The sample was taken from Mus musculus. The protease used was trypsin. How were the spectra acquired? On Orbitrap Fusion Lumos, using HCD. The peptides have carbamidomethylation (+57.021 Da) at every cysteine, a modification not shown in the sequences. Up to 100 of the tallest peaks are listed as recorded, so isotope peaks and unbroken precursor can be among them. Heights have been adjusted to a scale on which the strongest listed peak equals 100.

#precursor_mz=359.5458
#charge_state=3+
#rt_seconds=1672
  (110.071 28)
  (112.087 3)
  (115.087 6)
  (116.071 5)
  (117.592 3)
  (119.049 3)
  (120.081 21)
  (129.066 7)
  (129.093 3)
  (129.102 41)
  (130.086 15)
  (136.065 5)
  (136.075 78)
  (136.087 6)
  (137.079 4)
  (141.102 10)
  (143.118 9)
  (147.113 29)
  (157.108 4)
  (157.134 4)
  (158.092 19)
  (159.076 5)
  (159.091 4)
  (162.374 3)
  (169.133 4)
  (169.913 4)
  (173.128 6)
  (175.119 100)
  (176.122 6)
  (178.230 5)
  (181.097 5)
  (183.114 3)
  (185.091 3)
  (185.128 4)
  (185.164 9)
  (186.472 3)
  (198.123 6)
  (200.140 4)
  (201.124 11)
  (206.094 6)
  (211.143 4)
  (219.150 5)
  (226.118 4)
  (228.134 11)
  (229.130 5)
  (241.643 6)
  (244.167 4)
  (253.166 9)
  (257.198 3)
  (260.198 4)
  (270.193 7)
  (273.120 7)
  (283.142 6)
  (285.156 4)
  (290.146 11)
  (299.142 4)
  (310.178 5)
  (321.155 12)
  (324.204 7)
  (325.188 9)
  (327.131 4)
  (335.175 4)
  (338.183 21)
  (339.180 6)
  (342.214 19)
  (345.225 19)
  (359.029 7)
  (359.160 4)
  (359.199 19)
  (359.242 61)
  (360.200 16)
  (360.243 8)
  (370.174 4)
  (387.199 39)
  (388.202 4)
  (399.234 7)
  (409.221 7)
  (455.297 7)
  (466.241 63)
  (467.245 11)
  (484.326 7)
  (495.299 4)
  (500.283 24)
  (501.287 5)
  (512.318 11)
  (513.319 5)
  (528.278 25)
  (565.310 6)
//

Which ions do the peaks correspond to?
y1 +R 175.119, y2 +Y 338.183, y3 +A 409.221, y4 +G 466.241, y5 +V 565.310, b3 +KVN 342.214, b4 +L 455.297, b5 +G 512.318, y1-H2O 157.108, y1-NH3 158.092, y2-NH3 321.155, b2-NH3 211.143, b3-H2O 324.204, b3-NH3 325.188, b4-H2O(2+) 219.150, b5-NH3 495.299, a5 484.326, internal-GA 129.066, internal-NL-CO 200.140, internal-NL 228.134, internal-NLG 285.156, imm. R-NH3 112.087, imm. Y 136.075, imm. Y 13C 137.079, y1 13C 176.122, y4 13C 467.245, b5 13C 513.319

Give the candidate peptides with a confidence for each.
KVNLGVGAYR (99%)

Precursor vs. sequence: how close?
m/z (calc) = 359.5452; error = +1.6 ppm.